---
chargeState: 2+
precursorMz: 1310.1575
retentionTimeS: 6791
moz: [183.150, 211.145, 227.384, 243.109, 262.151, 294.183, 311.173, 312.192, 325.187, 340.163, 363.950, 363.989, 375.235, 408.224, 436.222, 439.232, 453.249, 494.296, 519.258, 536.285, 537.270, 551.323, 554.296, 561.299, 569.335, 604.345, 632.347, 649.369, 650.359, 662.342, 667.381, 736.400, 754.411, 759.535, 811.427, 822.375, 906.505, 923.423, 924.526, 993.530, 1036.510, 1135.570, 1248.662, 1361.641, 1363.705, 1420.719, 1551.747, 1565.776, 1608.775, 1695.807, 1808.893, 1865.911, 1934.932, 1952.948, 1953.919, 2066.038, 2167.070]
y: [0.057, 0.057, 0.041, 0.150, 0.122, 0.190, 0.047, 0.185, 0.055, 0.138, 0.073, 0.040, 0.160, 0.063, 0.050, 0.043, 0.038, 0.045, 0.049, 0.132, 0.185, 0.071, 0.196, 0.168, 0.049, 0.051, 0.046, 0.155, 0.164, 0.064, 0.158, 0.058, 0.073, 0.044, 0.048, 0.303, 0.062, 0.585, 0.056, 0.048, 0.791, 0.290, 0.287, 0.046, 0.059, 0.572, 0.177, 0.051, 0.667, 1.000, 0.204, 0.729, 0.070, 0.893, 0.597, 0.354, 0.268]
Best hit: GANPLTLSGLSGMGDLVLTC[Carbamidomethyl]TGELSR - very high
Modifications: carbamidomethylation on C20
Theoretical neutral mass: 2618.3044 Da
Precursor error: -1.5 ppm
Cleavages seen: 21 of 25
Protein: Glycerol-3-phosphate dehydrogenase [NAD(P)+] (gpsA, Q1DCL2)
Location: 230-255
Precursor neutral mass: 2618.300 Da
Order not fixed by the main ion series: G1-N3, G22-E23, S25-R26
What each peak is: 1695.807 [y16], 1952.948 [y19], 1036.510 [y9], 1865.911 [y18], 1608.775 [y15], 923.423 [y8], 1420.719 [y13], 2066.038 [y20], 822.375 [y7], 1135.570 [y10], 1248.662 [y11], 2167.070 [y21], 1808.893 [y17], 554.296 [b6], 294.183 [PLT-H2O internal], 537.270 [b6-NH3], 312.192 [PLT internal], 1551.747 [y14], 561.299 [y5], 650.359 [b7-NH3], 375.235 [y3], 667.381 [b7], 649.369 [b7-H2O], 243.109 [b3], 340.163 [b4], 536.285 [b6-H2O], 262.151 [y2], 754.411 [b8], 1934.932 [y19-H2O], 662.342 [y6], 906.505 [b10-H2O], 1363.705 [y12], 736.400 [b8-H2O], 183.150 [PL-CO internal], 211.145 [PL internal], 924.526 [b10], 325.187 [NPL internal], 1565.776 [b17-H2O], 436.222 [b5-NH3], 993.530 [b11-H2O], 811.427 [b9], 453.249 [b5]

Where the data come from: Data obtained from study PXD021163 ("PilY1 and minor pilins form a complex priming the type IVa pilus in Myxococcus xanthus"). Organism(s): Myxococcus xanthus DK 1622. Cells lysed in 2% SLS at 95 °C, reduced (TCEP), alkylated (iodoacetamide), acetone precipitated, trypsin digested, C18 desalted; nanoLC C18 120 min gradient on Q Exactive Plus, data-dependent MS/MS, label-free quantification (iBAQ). Recorded for this sample: strain: DK1622 derivative. Digest: trypsin.